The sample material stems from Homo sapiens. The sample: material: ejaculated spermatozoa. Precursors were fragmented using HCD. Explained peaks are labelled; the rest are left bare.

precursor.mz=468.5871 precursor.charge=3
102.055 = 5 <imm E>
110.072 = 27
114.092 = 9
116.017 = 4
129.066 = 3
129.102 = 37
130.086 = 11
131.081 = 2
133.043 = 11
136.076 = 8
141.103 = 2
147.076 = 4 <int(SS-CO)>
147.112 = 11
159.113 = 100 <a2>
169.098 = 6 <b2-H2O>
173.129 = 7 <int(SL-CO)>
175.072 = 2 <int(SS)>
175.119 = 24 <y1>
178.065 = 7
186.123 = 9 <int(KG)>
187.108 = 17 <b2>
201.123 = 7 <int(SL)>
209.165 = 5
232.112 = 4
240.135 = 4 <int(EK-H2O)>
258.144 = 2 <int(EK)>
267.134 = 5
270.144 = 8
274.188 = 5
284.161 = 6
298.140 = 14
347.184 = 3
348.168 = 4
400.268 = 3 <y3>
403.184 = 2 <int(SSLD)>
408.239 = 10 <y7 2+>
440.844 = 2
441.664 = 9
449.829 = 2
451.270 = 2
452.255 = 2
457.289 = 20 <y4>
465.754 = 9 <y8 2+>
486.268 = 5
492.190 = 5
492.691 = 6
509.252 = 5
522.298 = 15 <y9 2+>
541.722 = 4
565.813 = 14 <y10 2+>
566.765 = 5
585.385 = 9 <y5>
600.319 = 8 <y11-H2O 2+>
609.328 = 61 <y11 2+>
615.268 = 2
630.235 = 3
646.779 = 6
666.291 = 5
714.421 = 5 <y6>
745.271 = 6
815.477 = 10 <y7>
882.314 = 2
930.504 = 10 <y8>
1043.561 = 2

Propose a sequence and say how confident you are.
SVSSLDTEKGPKR
Match confidence: near certain
Alternative assignments: none found

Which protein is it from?
Zona pellucida-binding protein 1 (ZPBP, Q9BS86), residues 235 to 247.

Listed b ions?
b2.